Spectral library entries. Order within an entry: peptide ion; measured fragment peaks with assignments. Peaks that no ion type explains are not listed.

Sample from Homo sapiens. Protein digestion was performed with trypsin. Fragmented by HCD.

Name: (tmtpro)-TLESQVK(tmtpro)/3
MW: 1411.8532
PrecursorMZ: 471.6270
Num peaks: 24
198.087 5 internal-SQ-H2O
216.098 15 internal-SQ
243.134 2 internal-LE
275.699 1 y2²⁺
305.216 7 tag ion
378.270 3 a1
406.264 45 b1
451.321 100 y1
491.353 8 a2
501.337 7 b2-H2O
519.348 60 b2
550.390 46 y2
620.395 10 a3
648.390 56 b3
661.421 12 y3-NH3
678.449 2 y3
707.427 3 a4
717.412 15 b4-H2O
735.422 14 b4
748.456 2 y4-NH3
765.479 2 y4
835.485 4 a5
845.471 6 b5-H2O
863.479 10 b5
Confidence: 0.99

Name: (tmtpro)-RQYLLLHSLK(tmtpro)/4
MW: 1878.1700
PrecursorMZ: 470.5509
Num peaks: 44
110.071 100 immonium H
136.075 5 immonium Y
173.128 10 internal-SL-CO
201.123 1 internal-SL
207.087 1 internal-HS-H2O
225.098 3 internal-HS
231.162 2 b1²⁺
251.150 2 internal-LH
295.192 1 b2²⁺
305.215 3 tag ion
376.723 4 b3²⁺
385.746 2 y4-H2O²⁺
394.752 2 y4²⁺
410.254 2 b7³⁺
424.263 2 b4-H2O²⁺
433.265 18 b4²⁺
439.265 3 b8³⁺
451.321 28 y1
461.316 1 b1
466.047 3 parent-H2O⁴⁺
466.299 3 parent-NH3⁴⁺
476.959 1 b9³⁺
489.807 38 b5²⁺
546.348 37 b6²⁺
564.405 12 y2
572.349 3 b2-NH3
614.877 3 b7²⁺
633.428 1 y3-H2O
649.388 2 b8-H2O²⁺
651.437 15 y3
658.395 2 b8²⁺
658.895 2 b8²⁺ iso1
724.441 1 a3
735.413 3 b3-NH3
770.478 1 y4-H2O
788.494 2 y4
837.523 2 a4
848.492 2 b4-NH3
865.523 4 b4
950.611 4 a5
961.573 1 b5-NH3
978.607 10 b5
1063.695 4 a6
1091.688 5 b6
Confidence: 0.99

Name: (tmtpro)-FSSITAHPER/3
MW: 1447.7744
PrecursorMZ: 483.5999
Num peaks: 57
110.071 100 immonium H
112.087 3 immonium R-NH3
120.081 11 immonium F
158.092 4 y1-NH3
175.119 49 y1
181.108 4 internal-AH-CO
197.128 3 internal-IT-H2O
199.108 4 internal-PE-CO
201.110 2 y3²⁺
209.104 8 internal-AH
215.139 2 internal-IT
227.103 9 internal-PE
235.120 6 internal-HP
260.634 2 y4-H2O²⁺
269.640 19 y4²⁺
287.135 3 y2-NH3
292.140 2 internal-TAH-H2O
304.161 5 y2
305.159 3 y5²⁺
305.216 6 tag ion
310.151 12 internal-TAH
346.152 5 internal-HPE-H2O
355.683 3 y6²⁺
364.160 2 internal-HPE
383.203 4 y3-H2O
384.188 22 y3-NH3
401.214 91 y3
424.290 5 a1
452.284 23 b1
511.320 3 a2
520.263 2 y4-H2O
521.247 5 y4-NH3
521.305 13 b2-H2O
538.272 32 y4
539.317 29 b2
592.285 1 y5-NH3
598.353 14 a3
608.337 32 b3-H2O
609.306 32 y5
626.348 81 b3
692.347 3 y6-H2O
693.333 4 y6-NH3
710.357 54 y6
711.438 8 a4
721.421 6 b4-H2O
739.431 18 b4
812.483 1 a5
822.469 11 b5-H2O
823.448 7 y7
840.480 15 b5
883.523 2 a6
893.509 5 b6-H2O
910.473 7 y8
911.518 6 b6
979.490 2 y9-H2O
980.485 2 y9-NH3
997.505 15 y9
Confidence: 0.99